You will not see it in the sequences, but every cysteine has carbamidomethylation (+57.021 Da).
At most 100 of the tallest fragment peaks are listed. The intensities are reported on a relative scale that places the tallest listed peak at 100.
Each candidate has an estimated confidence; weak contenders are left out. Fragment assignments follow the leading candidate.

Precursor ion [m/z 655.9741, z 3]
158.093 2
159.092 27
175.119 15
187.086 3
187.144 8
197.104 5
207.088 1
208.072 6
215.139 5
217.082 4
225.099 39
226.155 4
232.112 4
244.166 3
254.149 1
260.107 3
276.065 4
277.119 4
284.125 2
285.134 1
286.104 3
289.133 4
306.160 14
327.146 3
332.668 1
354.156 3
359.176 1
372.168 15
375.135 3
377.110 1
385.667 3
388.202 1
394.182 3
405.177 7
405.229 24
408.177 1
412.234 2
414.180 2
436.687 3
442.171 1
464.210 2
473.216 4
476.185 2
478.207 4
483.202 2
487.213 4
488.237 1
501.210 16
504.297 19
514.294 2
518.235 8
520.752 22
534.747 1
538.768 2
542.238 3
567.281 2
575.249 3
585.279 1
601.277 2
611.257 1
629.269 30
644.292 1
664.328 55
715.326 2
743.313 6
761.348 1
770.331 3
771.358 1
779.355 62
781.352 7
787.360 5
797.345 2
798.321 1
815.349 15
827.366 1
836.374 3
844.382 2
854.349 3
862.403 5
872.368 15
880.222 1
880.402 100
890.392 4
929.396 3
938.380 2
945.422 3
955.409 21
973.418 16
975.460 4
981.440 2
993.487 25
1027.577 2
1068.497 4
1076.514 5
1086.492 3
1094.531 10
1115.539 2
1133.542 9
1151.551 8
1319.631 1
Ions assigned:
- 175.119: y1 +R
- 306.160: y2 +M
- 405.229: y3 +V
- 504.297: y4 +V
- 664.328: y5 +C
- 332.668: y5²⁺
- 779.355: y6 +D
- 880.402: y7 +T
- 993.487: y8 +L
- 1094.531: y9 +T
- 1151.551: y10 +G
- 225.099: b2 +SH
- 372.168: b3 +F
- 501.210: b4 +E
- 629.269: b5 +Q
- 815.349: b6 +W
- 408.177: b6²⁺
- 872.368: b7 +G
- 436.687: b7²⁺
- 973.418: b8 +T
- 487.213: b8²⁺
- 1086.492: b9 +L
- 158.093: y1-NH3
- 289.133: y2-NH3
- 388.202: y3-NH3
- 761.348: y6-H2O
- 488.237: y8-H2O²⁺
- 538.768: y9-H2O²⁺
- 1133.542: y10-H2O
- 567.281: y10-H2O²⁺
- 1319.631: y11-H2O
- 207.088: b2-H2O
- 354.156: b3-H2O
- 483.202: b4-H2O
- 611.257: b5-H2O
- 797.345: b6-H2O
- 798.321: b6-NH3
- 955.409: b8-H2O
- 478.207: b8-H2O²⁺
- 1068.497: b9-H2O
- 534.747: b9-H2O²⁺
- 585.279: b10-H2O²⁺
- 197.104: a2
- 473.216: a4
- 601.277: a5
- 945.422: a8
- 187.144: TL-CO internal
- 215.139: TL internal
- 217.082: TD internal
- 232.112: CV-CO internal
- 260.107: CV internal
- 276.065: DC internal
- 277.119: FE internal
- 285.134: HF internal
- 359.176: CVV internal
- 375.135: DCV internal
- 377.110: TDC internal
- 405.177: FEQ internal
- 414.180: HFE internal
- 476.185: TDCV internal
- 542.238: HFEQ internal
- 159.092: Imm-W
Best candidate: SHFEQWGTLTDCVVMR
ID confidence: near certain
Also possible: none found
Mods: only the fixed ones | Calculated monoisotopic mass: 1964.8873 Da | Matched intensity: 83% | Backbone bonds with an ion: 14 of 15 | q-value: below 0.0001 | Protein: Heterogeneous nuclear ribonucleoprotein A1 (Hnrnpa1, P49312) | Protein positions: 32-47 | Taxon: Mus musculus | Neutral mass: 1964.900 Da | Residues the ladder does not order: S1-H2

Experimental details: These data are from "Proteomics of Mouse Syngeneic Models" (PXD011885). Sample species: Mus musculus. Lysis in 100 mM sodium carbonate; 20,000 g pellet as membrane fraction solubilised in RIPA; FASP digestion with trypsin/LysC; nano-LC C18 EASY-Spray column on Q Exactive, label-free (LFQ). The sample: strain: EL4; tumor type: T cell lymphoma; extract: membrane-enriched fraction. Cleaved with trypsin. MS2 spectra: HCD, acquired on Q Exactive.